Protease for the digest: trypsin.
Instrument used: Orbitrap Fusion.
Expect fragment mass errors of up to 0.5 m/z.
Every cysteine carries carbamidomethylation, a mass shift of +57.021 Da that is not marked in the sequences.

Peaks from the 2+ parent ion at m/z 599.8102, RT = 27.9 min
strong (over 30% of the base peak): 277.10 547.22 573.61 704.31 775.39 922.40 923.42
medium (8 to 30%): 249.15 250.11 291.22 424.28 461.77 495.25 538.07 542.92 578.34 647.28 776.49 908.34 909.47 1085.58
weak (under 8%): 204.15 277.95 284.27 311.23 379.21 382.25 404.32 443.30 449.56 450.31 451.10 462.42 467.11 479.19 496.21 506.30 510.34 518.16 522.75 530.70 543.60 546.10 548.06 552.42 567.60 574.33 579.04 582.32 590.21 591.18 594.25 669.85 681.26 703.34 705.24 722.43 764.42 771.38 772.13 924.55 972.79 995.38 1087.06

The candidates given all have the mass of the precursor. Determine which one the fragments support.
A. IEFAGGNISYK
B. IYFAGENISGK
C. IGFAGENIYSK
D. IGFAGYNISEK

IYFAGENISGK, candidate B. Count of matched b and y ions: 6 for A, 18 for B, 3 for C and 4 for D.

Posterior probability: 0.99
Peak annotations: 204.15 [y2], 249.15 [a2], 277.10 [b2], 291.22 [y3], 404.32 [y4], 424.28 [b3], 461.77 [y9 2+], 467.11 [a4], 495.25 [b4], 496.21 [b4 isotope], 518.16 [y5], 552.42 [b5], 647.28 [y6], 681.26 [b6], 704.31 [y7], 705.24 [y7 isotope], 775.39 [y8], 776.49 [y8 isotope], 908.34 [b8], 922.40 [y9], 995.38 [b9], 1085.58 [y10]